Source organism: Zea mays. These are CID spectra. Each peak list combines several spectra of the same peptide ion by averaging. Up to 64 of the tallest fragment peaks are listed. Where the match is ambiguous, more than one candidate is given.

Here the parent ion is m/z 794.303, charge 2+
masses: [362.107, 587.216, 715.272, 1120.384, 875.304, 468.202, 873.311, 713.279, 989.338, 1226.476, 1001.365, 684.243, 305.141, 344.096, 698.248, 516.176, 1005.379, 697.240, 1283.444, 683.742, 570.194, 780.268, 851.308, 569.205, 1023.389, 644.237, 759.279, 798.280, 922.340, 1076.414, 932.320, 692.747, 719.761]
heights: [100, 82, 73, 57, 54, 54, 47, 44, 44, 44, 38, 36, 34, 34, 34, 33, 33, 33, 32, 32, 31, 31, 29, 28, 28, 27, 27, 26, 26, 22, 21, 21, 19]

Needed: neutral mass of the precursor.
It is 1586.591 Da, since (m/z − 1.00728) × 2 gives that value.

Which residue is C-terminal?
Asparagine, symbol N.

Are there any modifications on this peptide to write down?
Yes. Modification list: carbamidomethylation on C3 and carbamidomethylation on C9.

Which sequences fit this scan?
1. NSC[Carbamidomethyl]PGAGAC[Carbamidomethyl]GGMYTAN (confident)

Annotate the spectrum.
y3 (305.141) | y4 (468.202) | y7 (713.279) | y8 (873.311) | y10 (1001.365) | y13 (1226.476) | b3 (362.107) | b5 (516.176) | b6 (587.216) | b7 (644.237) | b8 (715.272) | b9 (875.304) | b10 (932.320) | b11 (989.338) | b12 (1120.384) | b13 (1283.444) | b3-18 (344.096) | b6-18 (569.205) | b6-17 (570.194) | b8-17 (698.248)

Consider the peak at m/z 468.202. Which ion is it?
The peak at m/z 468.202 is assigned to y4, which represents the last 4 residues (YTAN), charge 1+.

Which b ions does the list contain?
b3, b5, b6, b7, b8, b9, b10, b11, b12 and b13.

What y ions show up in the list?
y3, y4, y7, y8, y10 and y13.